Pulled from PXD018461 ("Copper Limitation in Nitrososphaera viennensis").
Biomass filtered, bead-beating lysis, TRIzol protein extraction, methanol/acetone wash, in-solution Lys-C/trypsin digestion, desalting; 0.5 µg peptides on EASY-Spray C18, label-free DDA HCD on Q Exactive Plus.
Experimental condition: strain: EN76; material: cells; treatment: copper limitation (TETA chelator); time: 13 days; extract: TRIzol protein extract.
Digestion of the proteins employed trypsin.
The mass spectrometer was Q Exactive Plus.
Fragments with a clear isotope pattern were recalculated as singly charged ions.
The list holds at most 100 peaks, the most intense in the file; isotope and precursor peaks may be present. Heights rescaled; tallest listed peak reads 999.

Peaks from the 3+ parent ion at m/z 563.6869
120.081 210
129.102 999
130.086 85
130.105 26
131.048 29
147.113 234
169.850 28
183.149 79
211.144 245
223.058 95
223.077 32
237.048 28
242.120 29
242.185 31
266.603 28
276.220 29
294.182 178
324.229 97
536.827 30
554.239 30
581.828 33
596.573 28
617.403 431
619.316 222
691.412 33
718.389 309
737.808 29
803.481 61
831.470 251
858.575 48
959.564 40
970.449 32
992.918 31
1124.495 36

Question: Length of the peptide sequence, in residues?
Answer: 14 residues.

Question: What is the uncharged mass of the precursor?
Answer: The value is 1688.039 Da, the product of (m/z − 1.00728) and 3.

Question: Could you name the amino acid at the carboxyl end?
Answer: Lysine, written K.

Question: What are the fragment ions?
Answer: 147.113 (y1 +K), 294.182 (y2 +F), 617.403 (y5 +PIL), 858.575 (y7 +KI), 619.316 (b5), 718.389 (b6 +V), 831.470 (b7 +I), 959.564 (b8 +K), 536.827 (b9(2+) +I), 129.102 (y1-H2O), 130.086 (y1-NH3), 183.149 (internal IP-CO), 211.144 (internal IP), 242.185 (internal IK), 324.229 (internal IPI), 120.081 (imm F), 130.105 (y1-H2O isotope)

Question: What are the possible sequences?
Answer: RIGYEVIKIPILFK [secure]

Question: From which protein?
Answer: Uncharacterized protein (NVIE_021740, A0A060HIQ1), residues 133 to 146.

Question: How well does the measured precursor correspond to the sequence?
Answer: Calculated m/z: 563.6869; error: 0.0 ppm.